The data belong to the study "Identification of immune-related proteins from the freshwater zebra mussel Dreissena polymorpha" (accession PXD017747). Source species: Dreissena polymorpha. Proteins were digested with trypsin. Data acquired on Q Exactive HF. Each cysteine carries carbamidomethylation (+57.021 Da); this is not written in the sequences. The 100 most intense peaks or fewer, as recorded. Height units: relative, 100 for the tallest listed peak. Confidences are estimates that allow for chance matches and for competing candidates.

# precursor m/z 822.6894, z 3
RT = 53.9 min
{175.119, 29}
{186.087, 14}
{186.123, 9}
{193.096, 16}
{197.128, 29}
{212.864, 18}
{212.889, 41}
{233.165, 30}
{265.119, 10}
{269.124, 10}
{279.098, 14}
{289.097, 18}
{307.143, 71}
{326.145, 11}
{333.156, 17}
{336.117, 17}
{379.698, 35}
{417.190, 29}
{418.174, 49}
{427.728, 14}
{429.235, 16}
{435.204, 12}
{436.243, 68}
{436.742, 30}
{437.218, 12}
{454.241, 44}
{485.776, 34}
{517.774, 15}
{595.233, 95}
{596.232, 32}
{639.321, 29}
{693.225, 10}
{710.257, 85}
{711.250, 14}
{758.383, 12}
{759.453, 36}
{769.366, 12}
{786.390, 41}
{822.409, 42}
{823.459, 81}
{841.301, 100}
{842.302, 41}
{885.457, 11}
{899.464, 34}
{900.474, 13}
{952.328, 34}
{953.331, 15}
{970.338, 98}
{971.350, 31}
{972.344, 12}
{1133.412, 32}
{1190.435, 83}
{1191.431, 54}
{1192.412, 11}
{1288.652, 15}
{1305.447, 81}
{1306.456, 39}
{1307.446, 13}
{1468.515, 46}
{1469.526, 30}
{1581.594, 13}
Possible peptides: {"VPGNGKGQFLYDGYEMDCQCK": "near certain"}
Monoisotopic mass: 2465.0450 Da; Mass error: +0.6 ppm; Intensity explained: 63%; From protein: Uncharacterized protein (DPMN_031324, A0A9D4RH80); Species: Dreissena polymorpha; Residues whose order the peaks leave open: V1-P2, G3-F9, C20-K21
Peak labels:
- 307.143: y2
- 435.204: y3
- 595.233: y4
- 710.257: y5
- 841.301: y6
- 970.338: y7
- 1133.412: y8
- 1190.435: y9
- 1305.447: y10
- 1468.515: y11
- 1581.594: y12
- 197.128: b2
- 885.457: b9
- 417.190: y3-H2O
- 418.174: y3-NH3
- 693.225: y5-NH3
- 952.328: y7-H2O
- 186.087: int(GQ)
- 186.123: int(GK)
- 269.124: int(PGN)
- 279.098: int(YD)
- 289.097: int(CQ)
- 326.145: int(PGNG)
- 333.156: int(GQF)
- 336.117: int(YDG)
- 454.241: int(PGNGK)
- 596.232: y4 isotope
- 842.302: y6 isotope
- 953.331: y7-H2O isotope
- 971.350: y7 isotope
- 1191.431: y9 isotope
- 1306.456: y10 isotope
- 1469.526: y11 isotope